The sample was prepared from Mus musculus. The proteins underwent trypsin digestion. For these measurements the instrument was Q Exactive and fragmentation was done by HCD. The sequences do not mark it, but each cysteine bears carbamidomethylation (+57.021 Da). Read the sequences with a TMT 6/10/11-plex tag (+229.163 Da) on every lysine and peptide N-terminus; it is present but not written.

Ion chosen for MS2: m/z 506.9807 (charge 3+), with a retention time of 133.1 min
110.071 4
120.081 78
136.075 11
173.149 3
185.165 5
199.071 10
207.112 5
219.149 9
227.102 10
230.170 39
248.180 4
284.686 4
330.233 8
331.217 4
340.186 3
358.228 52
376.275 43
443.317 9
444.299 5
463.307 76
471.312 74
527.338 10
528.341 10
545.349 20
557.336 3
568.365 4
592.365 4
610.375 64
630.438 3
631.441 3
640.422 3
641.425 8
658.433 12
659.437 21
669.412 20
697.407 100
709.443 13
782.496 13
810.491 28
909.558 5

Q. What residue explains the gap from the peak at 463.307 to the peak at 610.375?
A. The peaks are 147.068 apart, matching phenylalanine (F) with residue mass 147.068.

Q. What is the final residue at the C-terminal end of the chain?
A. The residue is lysine (K).

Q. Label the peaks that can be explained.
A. y1 at 376.28 | y2 at 463.31 | y3 at 610.38 | y4 at 709.44 | b1 at 358.23 | b2 at 471.31 | b3 at 568.37 | b4 at 697.41 | b5 at 810.49 | b6 at 909.56 | y3-H2O at 592.37 | a1 at 330.23 | a2 at 443.32 | a4 at 669.41 | a5 at 782.50 | internal PE at 227.10 | internal LPE at 340.19 | imm. F at 120.08 | cleaved tag at 230.17

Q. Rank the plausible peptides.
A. QLPEIVFSK
Estimated confidence: very strong

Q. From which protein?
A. Protein GPR107 (Gpr107, Q8BUV8), residues 139 to 147.

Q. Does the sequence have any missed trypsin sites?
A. No.

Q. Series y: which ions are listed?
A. y1, y2, y3 and y4.